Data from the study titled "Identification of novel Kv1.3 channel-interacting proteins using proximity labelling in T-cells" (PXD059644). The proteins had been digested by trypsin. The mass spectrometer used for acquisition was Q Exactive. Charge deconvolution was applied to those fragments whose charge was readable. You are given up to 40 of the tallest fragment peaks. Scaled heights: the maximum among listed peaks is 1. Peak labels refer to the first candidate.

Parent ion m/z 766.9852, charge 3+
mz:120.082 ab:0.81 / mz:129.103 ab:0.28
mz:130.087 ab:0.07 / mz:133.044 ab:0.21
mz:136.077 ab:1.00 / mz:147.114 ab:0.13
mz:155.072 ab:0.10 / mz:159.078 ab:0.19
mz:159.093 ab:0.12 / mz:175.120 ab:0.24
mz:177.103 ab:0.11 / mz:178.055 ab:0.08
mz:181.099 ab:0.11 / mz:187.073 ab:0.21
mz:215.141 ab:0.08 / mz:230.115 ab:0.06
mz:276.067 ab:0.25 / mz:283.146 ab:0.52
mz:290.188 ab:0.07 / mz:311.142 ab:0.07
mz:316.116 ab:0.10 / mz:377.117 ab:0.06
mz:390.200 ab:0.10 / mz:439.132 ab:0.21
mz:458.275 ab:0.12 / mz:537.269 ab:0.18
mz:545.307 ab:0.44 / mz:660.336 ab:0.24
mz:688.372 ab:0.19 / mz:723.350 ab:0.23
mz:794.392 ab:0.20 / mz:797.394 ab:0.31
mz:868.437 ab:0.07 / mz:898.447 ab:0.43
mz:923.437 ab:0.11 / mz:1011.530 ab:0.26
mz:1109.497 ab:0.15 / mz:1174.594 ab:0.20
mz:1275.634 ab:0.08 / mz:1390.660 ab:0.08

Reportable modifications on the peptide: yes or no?
Yes. The peptide carries the following: carbamidomethylation on C3 and carbamidomethylation on C6.

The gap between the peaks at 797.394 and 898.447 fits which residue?
The difference is 101.053, which corresponds to threonine (T), residue mass 101.048.

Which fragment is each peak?
mz,ion
175.12,y1 +R
458.28,y4 +PSV
545.31,y5 +S
660.34,y6 +D
797.39,y7 +H
898.45,y8 +T
1011.53,y9 +L
1174.59,y10 +Y
1275.63,y11 +T
1390.66,y12 +D
311.14,b2 +FY
390.20,y7-18^2
283.15,a2
215.14,internal LT
276.07,internal C(cam)D
377.12,internal C(cam)DT
439.13,internal YC(cam)D
120.08,imm(F)
133.04,imm(C(cam))
136.08,imm(Y)

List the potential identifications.
FYC(cam)DYC(cam)DTYLTHDSPSVR (almost certain)

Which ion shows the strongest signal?
The peak at m/z 136.077 is imm(Y): the immonium ion of tyrosine.

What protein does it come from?
U1 small nuclear ribonucleoprotein C (SNRPC, P09234), residues 4 to 21.

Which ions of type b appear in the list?
b2.